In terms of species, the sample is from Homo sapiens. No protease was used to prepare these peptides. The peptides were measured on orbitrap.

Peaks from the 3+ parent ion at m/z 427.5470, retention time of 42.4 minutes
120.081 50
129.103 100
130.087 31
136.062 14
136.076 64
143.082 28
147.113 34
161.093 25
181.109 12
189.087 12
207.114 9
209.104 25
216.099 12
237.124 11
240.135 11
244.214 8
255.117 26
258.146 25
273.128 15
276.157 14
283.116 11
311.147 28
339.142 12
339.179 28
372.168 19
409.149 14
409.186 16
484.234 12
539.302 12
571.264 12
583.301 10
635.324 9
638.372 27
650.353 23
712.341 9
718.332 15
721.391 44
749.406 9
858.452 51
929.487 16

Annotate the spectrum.
y1 +K (147.113); y2 +E (276.157); y6 (650.353); y7 +A (721.391); y8 +H (858.452); y9 +A (929.487); b2 +ST (189.087); y1-H2O (129.103); y1-NH3 (130.087); y2-H2O (258.146); a2 (161.093); AH-CO internal (181.109); AH internal (209.104); YAH internal (372.168); imm. F (120.081); imm. Y (136.076)

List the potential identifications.
STYAHAGAFVEK
Assignment confidence: almost certain

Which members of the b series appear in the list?
b2.

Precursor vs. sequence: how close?
The m/z calculates to 427.5472, so the error is -0.4 ppm.

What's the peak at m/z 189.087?
The signal at m/z 189.087 is annotated b2: the first 2 residues (ST), charge 1+.